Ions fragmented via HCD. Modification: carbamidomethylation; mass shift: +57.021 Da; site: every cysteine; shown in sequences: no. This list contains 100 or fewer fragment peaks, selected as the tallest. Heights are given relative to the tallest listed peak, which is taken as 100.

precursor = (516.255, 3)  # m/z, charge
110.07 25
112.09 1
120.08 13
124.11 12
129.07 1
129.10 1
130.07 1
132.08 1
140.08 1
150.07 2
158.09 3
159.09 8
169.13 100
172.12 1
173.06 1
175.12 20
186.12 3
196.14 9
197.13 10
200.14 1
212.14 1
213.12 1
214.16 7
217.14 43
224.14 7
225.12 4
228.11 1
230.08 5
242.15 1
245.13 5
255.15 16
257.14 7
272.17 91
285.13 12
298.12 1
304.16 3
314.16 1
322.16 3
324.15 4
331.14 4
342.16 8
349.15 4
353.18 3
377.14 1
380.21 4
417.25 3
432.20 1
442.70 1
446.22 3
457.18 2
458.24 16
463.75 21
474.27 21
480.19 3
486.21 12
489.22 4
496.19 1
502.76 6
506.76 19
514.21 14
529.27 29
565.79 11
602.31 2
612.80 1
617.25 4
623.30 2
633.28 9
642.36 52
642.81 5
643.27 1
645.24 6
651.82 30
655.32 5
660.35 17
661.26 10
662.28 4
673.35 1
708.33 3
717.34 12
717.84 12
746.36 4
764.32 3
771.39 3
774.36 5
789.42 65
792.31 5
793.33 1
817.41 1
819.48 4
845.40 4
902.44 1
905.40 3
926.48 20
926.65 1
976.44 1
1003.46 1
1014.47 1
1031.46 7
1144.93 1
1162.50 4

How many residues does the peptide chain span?
Number of residues: 14.

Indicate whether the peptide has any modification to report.
Reportable modification: yes; deamidation on N4.

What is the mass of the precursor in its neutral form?
Using (m/z − 1.00728) × 3, the mass is 1545.743 Da.

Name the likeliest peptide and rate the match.
LMGN(deam)GFHFLAGEPR 99%

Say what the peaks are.
110.07 H immonium
112.09 R-NH3 immonium
120.08 F immonium
129.07 int(AG)
158.09 y1-NH3
173.06 int(GN(deam))
175.12 y1
217.14 a2
230.08 int(GN(deam)G)
242.15 int(LAG)
245.13 b2
255.15 y2-NH3
257.14 int(FH-CO)
272.17 y2
285.13 int(FH)
342.16 int(GFH)
377.14 int(GN(deam)GF)
457.18 int(N(deam)GFH)
458.24 y4
463.75 y8++
489.22 int(GFHF)
529.27 y5
565.79 y10++
623.30 y11++
642.36 y6
642.81 y12-H2O++
651.82 y12++
708.33 y13-H2O++
717.34 y13++
717.84 y13++ iso1
789.42 y7
905.40 b8
926.48 y8

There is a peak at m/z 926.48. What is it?
m/z 926.48: y8, the last 8 residues (HFLAGEPR), charge 1+.